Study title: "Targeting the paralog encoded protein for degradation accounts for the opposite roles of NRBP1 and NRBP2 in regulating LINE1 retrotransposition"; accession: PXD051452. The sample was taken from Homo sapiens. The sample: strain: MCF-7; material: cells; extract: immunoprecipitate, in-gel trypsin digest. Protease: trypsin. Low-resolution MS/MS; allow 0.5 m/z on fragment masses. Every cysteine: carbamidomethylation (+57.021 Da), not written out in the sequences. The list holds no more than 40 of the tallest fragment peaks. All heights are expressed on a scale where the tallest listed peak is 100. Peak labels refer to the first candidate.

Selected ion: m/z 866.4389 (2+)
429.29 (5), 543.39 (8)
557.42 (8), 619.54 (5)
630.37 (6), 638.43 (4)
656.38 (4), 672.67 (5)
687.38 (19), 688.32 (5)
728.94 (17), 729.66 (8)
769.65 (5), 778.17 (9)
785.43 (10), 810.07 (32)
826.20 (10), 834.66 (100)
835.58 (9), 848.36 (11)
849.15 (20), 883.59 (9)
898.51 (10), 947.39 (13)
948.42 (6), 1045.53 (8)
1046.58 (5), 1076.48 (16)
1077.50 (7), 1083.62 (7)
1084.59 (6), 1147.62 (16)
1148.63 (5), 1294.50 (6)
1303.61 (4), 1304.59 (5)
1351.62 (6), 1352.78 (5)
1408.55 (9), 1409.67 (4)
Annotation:
429.29: y4
543.39: y5
630.37: y6
687.38: y7
834.66: y8
947.39: y9
1076.48: y10
1147.62: y11
1294.50: y12
1351.62: y13
1408.55: y14
810.07: y16^2
656.38: b7
785.43: b8
898.51: b9
1045.53: b10
1303.61: b13
638.43: b7-H2O
557.42: a6
688.32: y7 iso1
835.58: y8 iso1
948.42: y9 iso1
1046.58: b10 iso1
1077.50: y10 iso1
1148.63: y11 iso1
1352.78: y13 iso1
1409.67: y14 iso1
Best match: LPLGGFAELM[Oxidation]GSNGPQK
Probability: 99%
Formula: C76H122N20O24S | Mass error: -1.7 ppm | Bond coverage: 12 of 16 | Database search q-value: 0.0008 | Protein's organism: Homo sapiens | Neutral mass: 1730.863 Da | Residues the ladder does not order: P2-L3, G14-K17